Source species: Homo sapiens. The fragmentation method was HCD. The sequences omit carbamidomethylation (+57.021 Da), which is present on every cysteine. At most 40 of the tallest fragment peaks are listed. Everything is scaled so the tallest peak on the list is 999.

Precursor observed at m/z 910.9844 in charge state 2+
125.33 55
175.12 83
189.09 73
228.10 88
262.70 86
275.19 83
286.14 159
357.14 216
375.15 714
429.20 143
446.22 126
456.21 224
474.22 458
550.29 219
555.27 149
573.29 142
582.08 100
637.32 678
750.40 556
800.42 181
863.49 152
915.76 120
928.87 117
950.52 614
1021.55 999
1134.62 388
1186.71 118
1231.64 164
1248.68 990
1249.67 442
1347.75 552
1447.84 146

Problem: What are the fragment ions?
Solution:
- y5, 550.29
- y6, 637.32
- y7, 750.40
- y8, 863.49
- y9, 950.52
- y10, 1021.55
- y11, 1134.62
- y12, 1248.68
- y13, 1347.75
- b2, 189.09
- b4, 375.15
- b5, 474.22
- b6, 573.29
- b8, 800.42
- y4-NH3, 446.22
- y12-NH3, 1231.64
- b3-H2O, 228.10
- b4-H2O, 357.14
- b5-H2O, 456.21
- b6-H2O, 555.27
- internal GEV, 286.14

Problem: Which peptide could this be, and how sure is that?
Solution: {"TSGEVVNLASLISSTNTK": "secure"}